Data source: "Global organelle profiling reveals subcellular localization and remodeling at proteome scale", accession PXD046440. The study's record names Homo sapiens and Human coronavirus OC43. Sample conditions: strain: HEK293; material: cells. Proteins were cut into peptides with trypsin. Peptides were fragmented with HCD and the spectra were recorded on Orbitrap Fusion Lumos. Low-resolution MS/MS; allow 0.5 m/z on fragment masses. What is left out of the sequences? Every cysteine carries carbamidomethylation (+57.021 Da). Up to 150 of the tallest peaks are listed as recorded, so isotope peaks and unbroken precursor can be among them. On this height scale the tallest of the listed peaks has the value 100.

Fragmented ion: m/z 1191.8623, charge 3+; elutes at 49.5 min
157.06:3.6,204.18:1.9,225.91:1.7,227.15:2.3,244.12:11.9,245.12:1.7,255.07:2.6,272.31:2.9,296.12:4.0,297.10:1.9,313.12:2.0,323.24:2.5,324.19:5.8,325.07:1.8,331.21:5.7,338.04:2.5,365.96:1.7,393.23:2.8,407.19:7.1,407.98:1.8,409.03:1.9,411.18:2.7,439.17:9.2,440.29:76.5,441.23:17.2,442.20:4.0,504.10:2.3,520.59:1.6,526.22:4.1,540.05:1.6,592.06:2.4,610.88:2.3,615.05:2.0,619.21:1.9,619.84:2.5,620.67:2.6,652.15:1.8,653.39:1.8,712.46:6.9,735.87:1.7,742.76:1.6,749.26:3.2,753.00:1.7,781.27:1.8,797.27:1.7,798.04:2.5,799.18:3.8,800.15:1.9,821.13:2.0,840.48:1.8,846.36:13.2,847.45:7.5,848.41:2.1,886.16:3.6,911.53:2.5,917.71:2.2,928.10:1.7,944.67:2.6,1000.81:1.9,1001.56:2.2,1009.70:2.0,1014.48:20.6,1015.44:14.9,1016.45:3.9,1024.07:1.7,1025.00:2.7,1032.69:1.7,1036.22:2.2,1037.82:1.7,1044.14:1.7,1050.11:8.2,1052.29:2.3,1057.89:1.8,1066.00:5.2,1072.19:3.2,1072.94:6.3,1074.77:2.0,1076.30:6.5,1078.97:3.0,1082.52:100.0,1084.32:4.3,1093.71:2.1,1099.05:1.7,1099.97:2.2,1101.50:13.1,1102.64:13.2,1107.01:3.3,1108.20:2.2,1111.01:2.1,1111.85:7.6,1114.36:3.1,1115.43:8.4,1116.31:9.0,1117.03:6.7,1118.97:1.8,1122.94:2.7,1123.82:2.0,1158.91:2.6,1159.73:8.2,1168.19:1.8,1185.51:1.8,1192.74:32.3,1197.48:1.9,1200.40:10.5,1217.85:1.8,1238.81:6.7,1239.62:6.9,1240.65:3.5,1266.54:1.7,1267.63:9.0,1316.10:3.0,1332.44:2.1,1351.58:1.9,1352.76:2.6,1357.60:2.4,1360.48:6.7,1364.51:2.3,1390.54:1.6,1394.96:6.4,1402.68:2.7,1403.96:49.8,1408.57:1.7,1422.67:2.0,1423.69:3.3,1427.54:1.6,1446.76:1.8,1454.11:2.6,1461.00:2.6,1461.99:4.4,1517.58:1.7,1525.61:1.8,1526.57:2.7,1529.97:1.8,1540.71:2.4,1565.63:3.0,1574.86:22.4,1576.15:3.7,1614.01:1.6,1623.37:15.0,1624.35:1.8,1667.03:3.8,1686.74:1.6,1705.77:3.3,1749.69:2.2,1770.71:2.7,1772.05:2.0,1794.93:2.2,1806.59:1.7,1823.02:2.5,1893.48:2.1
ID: DQSPPEDSGESEADLECSFAAIHSPAPPPDPAPR (prob. 0.99)
Molecular formula: C151H225N41O58S
Theoretical neutral mass: 3572.5638 Da
Share of listed intensity explained: 32%
Cleavages seen: 10 of 33
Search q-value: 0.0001
Taxon: Homo sapiens
Neutral mass: 3572.565 Da
Residues whose order the peaks leave open: D1-Q2, P4-A13, D14-A20, P25-A26, P27-D30, P31-R34
Interpreted peaks: 157.06 (y1-H2O), 244.12 (b2), 255.07 (y2-NH3), 313.12 (b3-H2O), 331.21 (b3), 411.18 (b4-NH3), 440.29 (y4), 441.23 (y4 M+1), 619.84 (y12^2+), 846.36 (y8), 847.45 (y8 M+1), 1014.48 (y10), 1015.44 (y10 M+1), 1101.50 (y11), 1111.85 (b21^2+), 1122.94 (y21^2+), 1159.73 (b22-H2O^2+), 1364.51 (b26^2+), 1403.96 (b27-H2O^2+), 1422.67 (y14)